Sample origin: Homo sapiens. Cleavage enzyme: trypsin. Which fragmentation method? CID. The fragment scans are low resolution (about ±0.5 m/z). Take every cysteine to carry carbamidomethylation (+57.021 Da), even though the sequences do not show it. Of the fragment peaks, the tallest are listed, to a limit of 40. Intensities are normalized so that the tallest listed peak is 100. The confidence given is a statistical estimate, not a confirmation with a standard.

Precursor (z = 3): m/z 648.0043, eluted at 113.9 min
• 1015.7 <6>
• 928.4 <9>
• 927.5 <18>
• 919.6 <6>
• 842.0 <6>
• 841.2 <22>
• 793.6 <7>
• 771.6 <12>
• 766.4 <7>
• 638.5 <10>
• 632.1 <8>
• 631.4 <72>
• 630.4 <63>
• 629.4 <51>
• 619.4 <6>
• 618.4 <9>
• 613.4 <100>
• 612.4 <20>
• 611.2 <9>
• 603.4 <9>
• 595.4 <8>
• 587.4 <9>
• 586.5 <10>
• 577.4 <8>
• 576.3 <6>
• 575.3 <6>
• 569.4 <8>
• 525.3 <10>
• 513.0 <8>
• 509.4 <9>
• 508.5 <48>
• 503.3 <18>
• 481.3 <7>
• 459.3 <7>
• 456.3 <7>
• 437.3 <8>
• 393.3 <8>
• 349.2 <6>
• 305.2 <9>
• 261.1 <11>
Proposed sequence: TCPKPDDLPFS[Formyl]TVVPLK
Confidence: low, 60%
Close rivals: TCPKPDDLPFST[Formyl]VVPLK [very low, 25%]
The fragments leave the site open.
Source protein: Beta-2-glycoprotein 1 (APOH, P02749)
Residues: 22-38
Observed mass: 1940.991 Da
Fragment annotation (first sequence): 456.3 [y4] | 508.5 [y9++] | 513.0 [b9++] | 577.4 [b10-H2O++] | 586.5 [b10++] | 613.4 [y11-H2O++] | 638.5 [y6-H2O] | 771.6 [y7] | 793.6 [b14++] | 841.2 [y15++] | 927.5 [b8] | 928.4 [b8 M+1] | 1015.7 [y9]